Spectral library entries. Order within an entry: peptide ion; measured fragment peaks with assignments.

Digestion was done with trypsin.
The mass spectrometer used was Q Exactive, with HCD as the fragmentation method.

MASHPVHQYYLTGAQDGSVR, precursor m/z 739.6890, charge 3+
{101.07, 136}(imm. Q) {110.07, 205}(imm. H) {129.10, 102} {136.08, 289}(imm. Y) {143.08, 118} {175.12, 139}(y1) {190.05, 97} {215.14, 99}(int. LT) {243.13, 95} {261.16, 111}
{286.21, 198} {389.20, 132} {399.18, 126}(a4) {418.24, 384}(y4) {427.18, 150}(b4) {444.71, 620}(b8 2+) {461.24, 149} {512.25, 313} {526.24, 720}(b9 2+) {533.27, 203}(y5)
{593.78, 261} {607.77, 429}(b10 2+) {661.33, 228}(y6) {664.32, 139}(b11 2+) {679.37, 142} {732.36, 270}(y7) {734.35, 126}(b13-H2O 2+) {760.35, 227}(b7) {789.39, 795}(y8) {860.41, 173}
{888.42, 138}(b8) {890.43, 1000}(y9) {895.94, 110}(y16 2+) {923.38, 135} {975.44, 237} {1003.52, 429}(y10) {1051.49, 133}(b9) {1166.59, 270}(y11) {1214.54, 138}(b10) {1329.65, 127}(y12)
Match confidence: 0.99